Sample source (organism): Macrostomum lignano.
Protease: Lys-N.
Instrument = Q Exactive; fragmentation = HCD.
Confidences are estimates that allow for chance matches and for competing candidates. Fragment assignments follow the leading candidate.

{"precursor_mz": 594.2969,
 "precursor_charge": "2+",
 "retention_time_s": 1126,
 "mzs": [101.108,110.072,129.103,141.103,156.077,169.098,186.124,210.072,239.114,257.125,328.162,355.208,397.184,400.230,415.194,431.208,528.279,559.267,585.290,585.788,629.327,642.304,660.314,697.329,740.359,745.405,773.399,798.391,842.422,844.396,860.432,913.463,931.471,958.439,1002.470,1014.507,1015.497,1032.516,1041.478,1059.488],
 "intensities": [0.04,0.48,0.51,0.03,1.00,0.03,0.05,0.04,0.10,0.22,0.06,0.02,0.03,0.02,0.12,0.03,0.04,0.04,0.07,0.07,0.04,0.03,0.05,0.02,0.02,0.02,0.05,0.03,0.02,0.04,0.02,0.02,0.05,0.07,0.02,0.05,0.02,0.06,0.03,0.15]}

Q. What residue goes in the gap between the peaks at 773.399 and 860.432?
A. The interval measures 87.033 and matches serine (S), residue mass 87.032.

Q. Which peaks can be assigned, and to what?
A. 156.077 y(1) +H, 257.125 y(2) +T, 328.162 y(3) +A, 415.194 y(4) +S, 528.279 y(5) +I, 629.327 y(6) +T, 1002.470 y(10), 1059.488 y(11) +G, 186.124 b(2) +KG, 431.208 b(5) +GGM, 559.267 b(6) +Q, 660.314 b(7) +T, 773.399 b(8) +I, 860.432 b(9) +S, 931.471 b(10) +A, 1032.516 b(11) +T, 239.114 y(2)-H2O, 397.184 y(4)-H2O, 740.359 y(7)-NH3, 1041.478 y(11)-H2O, 169.098 b(2)-NH3, 642.304 b(7)-H2O, 842.422 b(9)-H2O, 913.463 b(10)-H2O, 1014.507 b(11)-H2O, 1015.497 b(11)-NH3, 101.108 a(1), 745.405 a(8), 585.290 prec-H2O^2, 585.788 prec-NH3^2, 110.072 imm. H

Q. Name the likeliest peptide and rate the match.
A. KGGGMQTISATH
Assignment confidence: confident
Alternative assignments: none

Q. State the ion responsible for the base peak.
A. At m/z 156.077: y(1), corresponding to the last residue (H), charge 1+.

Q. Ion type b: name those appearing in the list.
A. b2, b5, b6, b7, b8, b9, b10 and b11.

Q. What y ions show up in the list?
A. y1, y2, y3, y4, y5, y6, y10 and y11.

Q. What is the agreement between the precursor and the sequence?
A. Calc. m/z 594.2955, error +2.3 ppm.